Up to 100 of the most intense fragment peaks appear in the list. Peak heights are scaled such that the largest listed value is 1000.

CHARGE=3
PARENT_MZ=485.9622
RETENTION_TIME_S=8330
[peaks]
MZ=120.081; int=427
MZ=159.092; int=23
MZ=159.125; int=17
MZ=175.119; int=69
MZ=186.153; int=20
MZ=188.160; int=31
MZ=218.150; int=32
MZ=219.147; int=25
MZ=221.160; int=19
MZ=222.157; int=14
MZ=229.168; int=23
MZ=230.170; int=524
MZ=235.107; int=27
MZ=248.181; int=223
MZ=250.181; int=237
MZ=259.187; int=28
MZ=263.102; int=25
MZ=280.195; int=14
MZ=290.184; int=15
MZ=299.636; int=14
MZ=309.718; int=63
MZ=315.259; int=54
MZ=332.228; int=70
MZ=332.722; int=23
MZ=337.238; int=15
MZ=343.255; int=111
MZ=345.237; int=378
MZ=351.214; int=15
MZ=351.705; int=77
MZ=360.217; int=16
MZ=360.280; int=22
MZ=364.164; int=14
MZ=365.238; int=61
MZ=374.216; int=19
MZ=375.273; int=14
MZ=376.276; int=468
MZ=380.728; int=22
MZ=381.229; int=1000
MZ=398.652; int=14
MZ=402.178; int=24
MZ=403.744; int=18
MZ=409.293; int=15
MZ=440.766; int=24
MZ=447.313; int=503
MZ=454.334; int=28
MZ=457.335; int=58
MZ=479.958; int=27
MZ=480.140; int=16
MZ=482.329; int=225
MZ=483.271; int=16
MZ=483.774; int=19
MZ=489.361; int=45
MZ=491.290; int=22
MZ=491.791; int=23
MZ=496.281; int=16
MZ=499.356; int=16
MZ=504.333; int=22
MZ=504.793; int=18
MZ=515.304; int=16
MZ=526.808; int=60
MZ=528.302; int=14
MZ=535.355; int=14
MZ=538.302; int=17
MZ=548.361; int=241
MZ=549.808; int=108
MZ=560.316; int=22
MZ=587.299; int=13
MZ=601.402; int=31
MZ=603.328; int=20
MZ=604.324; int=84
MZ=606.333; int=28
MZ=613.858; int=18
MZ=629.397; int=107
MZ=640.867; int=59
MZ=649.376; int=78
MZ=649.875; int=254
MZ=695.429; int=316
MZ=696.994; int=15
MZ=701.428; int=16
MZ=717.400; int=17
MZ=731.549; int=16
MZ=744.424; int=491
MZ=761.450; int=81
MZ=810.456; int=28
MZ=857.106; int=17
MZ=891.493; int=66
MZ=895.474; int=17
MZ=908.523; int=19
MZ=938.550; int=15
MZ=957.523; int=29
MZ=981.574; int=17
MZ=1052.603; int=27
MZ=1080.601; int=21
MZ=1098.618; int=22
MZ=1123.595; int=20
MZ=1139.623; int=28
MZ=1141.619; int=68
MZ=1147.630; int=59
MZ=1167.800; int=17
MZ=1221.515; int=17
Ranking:
  (+229.16)-LRFDFTAK(+229.16) [high, 99%]
Modifications: a TMT 6/10/11-plex tag on the N-terminus and a TMT 6/10/11-plex tag on K8; Formula: C63[13C]8H112N14[15N]2O16; Precursor error: -0.2 ppm; Share of listed intensity explained: 63%; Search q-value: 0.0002; Residues the ladder does not order: none
Peak annotations: 381.229 = b4 2+, 230.170 = tag ion, 447.313 = y2, 744.424 = b4-NH3, 376.276 = y1, 120.081 = immonium F, 695.429 = y4, 548.361 = y3, 250.181 = b2 2+, 482.329 = b2-NH3, 343.255 = b1, 629.397 = b3-NH3, 761.450 = b4, 891.493 = b5-NH3, 315.259 = a1, 957.523 = y6, 810.456 = y5, 235.107 = internal-FD-CO, 479.958 = precursor-H2O 3+, 1052.603 = a7, 263.102 = internal-FD, 1080.601 = b7, 908.523 = b5, 499.356 = b2, 496.281 = b6-H2O 2+

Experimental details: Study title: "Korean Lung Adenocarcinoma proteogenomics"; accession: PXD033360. The biological material was derived from Homo sapiens. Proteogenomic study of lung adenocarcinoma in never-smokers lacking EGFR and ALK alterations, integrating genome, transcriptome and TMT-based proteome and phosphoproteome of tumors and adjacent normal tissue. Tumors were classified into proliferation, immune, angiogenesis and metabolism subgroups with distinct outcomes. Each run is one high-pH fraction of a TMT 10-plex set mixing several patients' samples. Recorded for this sample: material: lung tissue; clinical group: never-smoker lung adenocarcinoma without EGFR or ALK alteration; extract: tryptic peptides, high-pH reversed-phase fraction, global proteome; fraction: 3. The digest was prepared with trypsin. Acquired on Q Exactive with HCD.